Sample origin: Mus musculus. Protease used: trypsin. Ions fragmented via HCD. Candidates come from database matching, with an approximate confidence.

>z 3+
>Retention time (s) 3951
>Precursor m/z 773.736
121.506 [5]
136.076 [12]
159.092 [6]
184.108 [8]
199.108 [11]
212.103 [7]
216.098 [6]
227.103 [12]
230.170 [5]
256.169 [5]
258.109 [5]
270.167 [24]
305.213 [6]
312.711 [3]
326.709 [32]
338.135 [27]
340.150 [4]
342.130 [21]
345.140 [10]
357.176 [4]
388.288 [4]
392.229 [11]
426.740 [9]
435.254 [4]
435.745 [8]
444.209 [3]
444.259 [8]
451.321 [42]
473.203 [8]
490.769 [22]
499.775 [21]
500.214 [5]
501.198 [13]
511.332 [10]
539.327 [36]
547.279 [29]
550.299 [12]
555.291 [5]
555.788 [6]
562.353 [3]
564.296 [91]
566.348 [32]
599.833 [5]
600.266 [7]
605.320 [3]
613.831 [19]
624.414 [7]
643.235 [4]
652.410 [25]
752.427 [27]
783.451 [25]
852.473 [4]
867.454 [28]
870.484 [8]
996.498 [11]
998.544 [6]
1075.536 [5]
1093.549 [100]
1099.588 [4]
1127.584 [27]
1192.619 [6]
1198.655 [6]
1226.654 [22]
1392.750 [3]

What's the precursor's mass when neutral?
Result 2318.186 Da; calc: (m/z − 1.00728) × 3.

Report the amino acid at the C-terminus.
That is lysine (K).

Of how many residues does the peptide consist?
14 amino acid residues.

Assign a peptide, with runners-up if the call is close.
{"(tmtpro)-PHLMSQEVPEDWDK(tmtpro)": 0.99}

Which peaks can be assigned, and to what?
[(451.321, "y1"), (566.348, "y2"), (752.427, "y3"), (867.454, "y4"), (996.498, "y5"), (1093.549, "y6"), (547.279, "y6 2+"), (1192.619, "y7"), (539.327, "b2"), (270.167, "b2 2+"), (652.410, "b3"), (326.709, "b3 2+"), (783.451, "b4"), (392.229, "b4 2+"), (870.484, "b5"), (435.745, "b5 2+"), (998.544, "b6"), (499.775, "b6 2+"), (1127.584, "b7"), (564.296, "b7 2+"), (1226.654, "b8"), (613.831, "b8 2+"), (1075.536, "y6-H2O"), (852.473, "b5-H2O"), (426.740, "b5-H2O 2+"), (490.769, "b6-H2O 2+"), (555.291, "b7-H2O 2+"), (555.788, "b7-NH3 2+"), (605.320, "b8-NH3 2+"), (511.332, "a2"), (624.414, "a3"), (1099.588, "a7"), (1198.655, "a8"), (199.108, "PE-CO internal"), (216.098, "SQ internal"), (227.103, "PE internal"), (258.109, "QE internal"), (342.130, "PED internal"), (345.140, "SQE internal"), (357.176, "QEV internal"), (444.209, "SQEV internal"), (643.235, "PEDWD internal"), (159.092, "immonium W"), (305.213, "intact tag")]

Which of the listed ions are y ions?
y1, y2, y3, y4, y5, y6 and y7.

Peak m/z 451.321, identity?
The peak at m/z 451.321 is y1: the last residue (K), charge 1+.

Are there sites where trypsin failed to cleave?
The peptide contains none.